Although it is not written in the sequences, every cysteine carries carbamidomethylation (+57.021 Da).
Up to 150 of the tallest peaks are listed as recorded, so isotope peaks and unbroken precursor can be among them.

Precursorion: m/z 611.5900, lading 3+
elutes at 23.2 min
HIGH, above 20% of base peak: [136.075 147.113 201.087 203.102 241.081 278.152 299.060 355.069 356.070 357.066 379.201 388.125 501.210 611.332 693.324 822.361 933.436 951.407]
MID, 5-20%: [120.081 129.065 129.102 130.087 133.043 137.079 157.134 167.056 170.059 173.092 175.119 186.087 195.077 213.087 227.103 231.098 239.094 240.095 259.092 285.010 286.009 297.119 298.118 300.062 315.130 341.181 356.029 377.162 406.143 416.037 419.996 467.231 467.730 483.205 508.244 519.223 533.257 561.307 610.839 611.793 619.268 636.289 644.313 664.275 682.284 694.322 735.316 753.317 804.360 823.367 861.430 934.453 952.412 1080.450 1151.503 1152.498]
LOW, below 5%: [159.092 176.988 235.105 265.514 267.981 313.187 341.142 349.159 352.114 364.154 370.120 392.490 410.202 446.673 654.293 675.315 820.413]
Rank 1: CSGTIYAEEEGQETMK
Confidence: probable, 90%
Runners-up: none in contention
Formula: C74H117N19O31S2 | Calculated monoisotopic mass: 1831.7604 Da | Mass error: -6.7 ppm | Matched intensity: 57% | Bonds covered: 11 of 15 | Source protein: CMRF35-like molecule 9 (CD300LG, Q6UXG3) | Residues: 61-76 | Species: Homo sapiens | Neutral mass: 1831.748 Da | Residues the ladder does not order: C1-T4, G11-Q12
Peak identities:
147.11 → y1+
278.15 → y2+
379.20 → y3+
508.24 → y4+
693.32 → y6+
822.36 → y7+
951.41 → y8+
1080.45 → y9+
406.14 → b4+
519.22 → b5+
682.28 → b6+
753.32 → b7+
129.10 → y1-H2O+
130.09 → y1-NH3+
619.27 → y5-NH3+
675.32 → y6-H2O+
804.36 → y7-H2O+
388.13 → b4-H2O+
501.21 → b5-H2O+
664.28 → b6-H2O+
735.32 → b7-H2O+
133.04 → a1+
654.29 → a6+
173.09 → int AE-CO
186.09 → int GQ
201.09 → int AE
203.10 → int ET-CO
213.09 → int ET-H2O
231.10 → int ET
235.11 → int YA
241.08 → int EE-H2O
259.09 → int EE
297.12 → int EGQ-H2O
315.13 → int EGQ
136.08 → immonium Y
137.08 → immonium Y M+1
694.32 → y6+ M+1
823.37 → y7+ M+1
952.41 → y8+ M+1

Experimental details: Sample origin: Homo sapiens. Sample conditions: material: urine; clinical group: healthy; extract: protein fraction (ultrafiltration retentate, digested); fraction: fraction 3-5; method: LC-MS/MS, Q Exactive. Fragmented using HCD.